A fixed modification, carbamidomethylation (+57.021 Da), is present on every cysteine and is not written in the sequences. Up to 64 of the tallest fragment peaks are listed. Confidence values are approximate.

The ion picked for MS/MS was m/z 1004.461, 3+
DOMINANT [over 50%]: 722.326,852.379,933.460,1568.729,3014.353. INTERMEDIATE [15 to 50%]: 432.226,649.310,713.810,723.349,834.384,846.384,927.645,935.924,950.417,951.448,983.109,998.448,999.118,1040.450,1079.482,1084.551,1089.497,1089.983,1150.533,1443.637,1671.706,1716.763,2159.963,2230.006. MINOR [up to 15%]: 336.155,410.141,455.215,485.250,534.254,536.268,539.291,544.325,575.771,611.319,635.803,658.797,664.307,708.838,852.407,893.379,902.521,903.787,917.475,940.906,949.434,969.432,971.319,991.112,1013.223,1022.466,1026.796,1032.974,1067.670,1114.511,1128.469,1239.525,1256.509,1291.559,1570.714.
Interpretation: QVTLTCMVTDFM(+15.99)PEDIYVEW(+3.99)TNNGK
Match probability: 0.35
Not ruled out: anything else, probability 0.65
Peak labels:
internal DFM(+15.99)	410.14
y4	432.23
internal PEDI	455.22
y6	723.35
b7	834.38
y7	852.38
b8	933.46
y8	951.45
prec-H2O^3	998.45
y18^2	1089.50
y9	1114.51
b12	1443.64
y13	1568.73
b18	2159.96

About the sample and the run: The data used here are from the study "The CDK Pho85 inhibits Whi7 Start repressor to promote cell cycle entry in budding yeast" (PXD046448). Sample from Saccharomyces cerevisiae. Anti-HA immunoprecipitation of Whi7-HA, SP3 cleanup, trypsin digestion, TiO2 phosphopeptide enrichment, Evosep One LC, timsTOF Flex ddaPASEF positive mode. Enzymatic digestion was performed using trypsin.